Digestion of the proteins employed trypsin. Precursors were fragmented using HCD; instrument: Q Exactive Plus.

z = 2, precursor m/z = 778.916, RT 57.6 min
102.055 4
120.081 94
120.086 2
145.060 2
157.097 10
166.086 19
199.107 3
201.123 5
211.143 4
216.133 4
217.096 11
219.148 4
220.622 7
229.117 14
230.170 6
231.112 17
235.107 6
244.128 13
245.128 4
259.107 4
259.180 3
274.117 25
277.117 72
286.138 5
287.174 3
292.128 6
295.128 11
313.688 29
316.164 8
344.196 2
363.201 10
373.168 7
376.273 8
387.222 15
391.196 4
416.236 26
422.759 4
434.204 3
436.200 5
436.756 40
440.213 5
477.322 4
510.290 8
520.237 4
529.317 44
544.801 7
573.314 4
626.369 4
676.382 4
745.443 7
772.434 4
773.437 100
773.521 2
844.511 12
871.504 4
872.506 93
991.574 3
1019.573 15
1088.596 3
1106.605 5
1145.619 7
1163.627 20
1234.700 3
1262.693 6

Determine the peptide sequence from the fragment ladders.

In neutral form, the 2+ precursor at m/z 778.916 has a mass of 1555.817 Da.

b series read N-terminus first; origin at a proton (1.007):
b? 416.236: +415.229 = a gap that fits W, or A + D, or E + G, after taking off the terminal +229.16 (order open)
b? 529.317: +113.081 = L/I
b? 626.369: +97.052 = P
b? 773.437: +147.068 = F
b? 872.506: +99.069 = V
b? 1019.573: +147.067 = F
b? 1106.605: +87.032 = S
b? 1163.627: +57.022 = G
b? 1262.693: +99.066 = V
Interval from the last b ion to the full peptide (MH+ less H2O): 276.12 = a gap that fits E + F (order open)

These singly charged ions give only part of the sequence: [gap 415.229]LPFVFSGV[gap 276.12]. L = Leu or Ile.

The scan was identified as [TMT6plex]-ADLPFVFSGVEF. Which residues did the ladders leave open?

The gap of 415.229 is [TMT6plex]-AD, calculated 415.227.
The gap of 276.12 is EF, calculated 276.111.
Peptide mass: 1555.813 Da (calculated).

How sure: confident, 99%
What each peak is: 166.086 is y1, 295.128 is y2, 416.236 is b2, 529.317 is b3, 626.369 is b4, 773.437 is b5, 872.506 is b6, 1019.573 is b7, 1106.605 is b8, 1163.627 is b9, 1262.693 is b10, 277.117 is y2-H2O, 520.237 is y5-H2O, 1088.596 is b8-H2O, 1145.619 is b9-H2O, 745.443 is a5, 844.511 is a6, 991.574 is a7, 1234.700 is a10, 145.060 is internal SG, 157.097 is internal GV, 201.123 is internal DL-CO, 211.143 is internal LP, 217.096 is internal FS-H2O, 229.117 is internal DL, 235.107 is internal FS, 244.128 is internal SGV, 245.128 is internal PF, 274.117 is internal FSG-H2O, 286.138 is internal GVE, 292.128 is internal FSG, 344.196 is internal PFV, 373.168 is internal SGVE, 391.196 is internal VFSG, 102.055 is imm E, 120.081 is imm F, 230.170 is intact tag